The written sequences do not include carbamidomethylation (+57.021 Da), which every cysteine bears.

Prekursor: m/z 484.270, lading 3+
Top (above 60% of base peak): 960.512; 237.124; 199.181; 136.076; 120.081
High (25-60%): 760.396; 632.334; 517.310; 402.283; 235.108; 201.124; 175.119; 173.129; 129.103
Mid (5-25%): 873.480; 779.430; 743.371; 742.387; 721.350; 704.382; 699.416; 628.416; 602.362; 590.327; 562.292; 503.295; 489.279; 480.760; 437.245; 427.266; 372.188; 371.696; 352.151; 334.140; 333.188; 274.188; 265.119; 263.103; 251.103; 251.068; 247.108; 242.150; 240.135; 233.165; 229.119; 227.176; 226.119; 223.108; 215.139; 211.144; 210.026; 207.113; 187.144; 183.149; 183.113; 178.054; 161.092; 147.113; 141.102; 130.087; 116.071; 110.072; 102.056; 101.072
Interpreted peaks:
101.07	immonium Q
136.08	immonium Y
173.13	int SL-CO
175.12	y1
183.11	int SL-H2O
187.14	int LT-CO
199.18	a2
201.12	int SL
215.14	int LT
223.11	int YS-CO
227.18	b2
237.12	int TY-CO
242.15	int LQ
247.11	int TY-H2O
251.10	int YS
265.12	int TY
274.19	y2
334.14	int TYS-H2O
352.15	int TYS
371.70	y6-H2O 2+
372.19	y6-NH3 2+
402.28	y3
437.25	y7 2+
480.76	y8 2+
517.31	y4
562.29	y9 2+
632.33	y5
742.39	y6-H2O
743.37	y6-NH3
760.40	y6
873.48	y7
960.51	y8
Interpretation: LLTYSLQDDKVR
ID confidence: near certain, 99%
Alternative assignments: nothing close
Formula: C64H107N17O21
Matched intensity: 65%
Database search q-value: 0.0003
Residues the ladder does not order: none

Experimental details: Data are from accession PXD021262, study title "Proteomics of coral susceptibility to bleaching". Experimental condition: organism: Montipora capitata; material: coral tissue and skeletal matrix. Protease: trypsin. Mass spectrometer Q Exactive, fragmentation HCD.